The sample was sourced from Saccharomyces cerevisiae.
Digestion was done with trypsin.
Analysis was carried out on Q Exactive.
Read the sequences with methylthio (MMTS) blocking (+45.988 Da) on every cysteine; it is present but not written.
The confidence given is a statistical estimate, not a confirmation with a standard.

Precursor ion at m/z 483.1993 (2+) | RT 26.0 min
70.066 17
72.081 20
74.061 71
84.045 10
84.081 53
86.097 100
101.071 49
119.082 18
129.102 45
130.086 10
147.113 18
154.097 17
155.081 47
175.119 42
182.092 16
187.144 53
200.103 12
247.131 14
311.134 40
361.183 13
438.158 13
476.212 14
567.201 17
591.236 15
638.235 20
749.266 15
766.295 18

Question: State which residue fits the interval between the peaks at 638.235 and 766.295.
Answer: A difference of 128.060 is observed; it matches glutamine (Q), residue mass 128.059.

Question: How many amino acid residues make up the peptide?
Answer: Residue count: 8.

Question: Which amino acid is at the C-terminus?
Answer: R (arginine).

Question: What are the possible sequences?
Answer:
1) QAQAENCR: 0.99

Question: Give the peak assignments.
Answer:
| m/z | ion |
|---|---|
| 84.045 | imm(E-H2O) |
| 101.071 | a1 |
| 175.119 | y1 |
| 182.092 | b2-H2O |
| 200.103 | b2 |
| 311.134 | b3-NH3 |
| 438.158 | y3 |
| 567.201 | y4 |
| 638.235 | y5 |
| 749.266 | y6-NH3 |
| 766.295 | y6 |

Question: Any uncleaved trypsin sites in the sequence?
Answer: It has none.

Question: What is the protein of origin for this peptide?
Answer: Protein SSO2 (SSO2, P39926), residues 116 to 123.

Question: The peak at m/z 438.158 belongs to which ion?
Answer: The ion y3 accounts for m/z 438.158: the last 3 residues (NCR), charge 1+.